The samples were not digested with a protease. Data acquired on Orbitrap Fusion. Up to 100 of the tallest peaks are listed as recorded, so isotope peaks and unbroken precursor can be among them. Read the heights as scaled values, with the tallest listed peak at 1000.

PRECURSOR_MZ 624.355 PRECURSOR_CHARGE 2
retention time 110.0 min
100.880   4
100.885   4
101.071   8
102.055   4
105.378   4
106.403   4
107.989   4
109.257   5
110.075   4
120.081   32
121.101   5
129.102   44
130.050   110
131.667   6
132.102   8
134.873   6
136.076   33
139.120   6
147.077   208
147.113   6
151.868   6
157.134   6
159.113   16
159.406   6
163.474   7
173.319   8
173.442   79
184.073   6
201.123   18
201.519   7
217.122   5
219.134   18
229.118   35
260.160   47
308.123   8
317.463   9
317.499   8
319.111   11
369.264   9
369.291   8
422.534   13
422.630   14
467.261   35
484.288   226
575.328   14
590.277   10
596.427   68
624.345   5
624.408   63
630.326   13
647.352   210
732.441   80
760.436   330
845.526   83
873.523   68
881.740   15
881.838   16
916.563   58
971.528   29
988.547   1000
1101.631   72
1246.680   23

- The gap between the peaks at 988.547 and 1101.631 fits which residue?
  The interval measures 113.084 and matches leucine or isoleucine (L/I), residue mass 113.084.

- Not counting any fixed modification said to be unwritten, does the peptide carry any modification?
  None to report.

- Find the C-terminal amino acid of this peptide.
  Glutamine, written Q.

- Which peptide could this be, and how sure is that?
  RVIDYILDLQ 0.99

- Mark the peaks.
  - b(8), 988.547
- b(6), 760.436
- b(4), 484.288
- b(5), 647.352
- y(1), 147.077
- y(1)-NH3, 130.050
- a(7), 845.526
- a(6), 732.441
- b(9), 1101.631
- b(7), 873.523
- y(2), 260.160
- b(4)-NH3, 467.261
- int. ID, 229.118
- immonium Y, 136.076
- b(8)-NH3, 971.528
- int. ID-CO, 201.123
- b(5)-NH3, 630.326
- b(3), 369.264
- immonium Q, 101.071

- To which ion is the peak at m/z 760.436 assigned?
  m/z: 760.436 | Ion: b(6) | Description: the first 6 residues (RVIDYI), charge 1+

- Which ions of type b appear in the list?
  b3, b4, b5, b6, b7, b8 and b9.

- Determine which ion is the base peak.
  The identity of the m/z 988.547 peak is b(8): the first 8 residues (RVIDYILD), charge 1+.

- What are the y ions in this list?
  y1 and y2.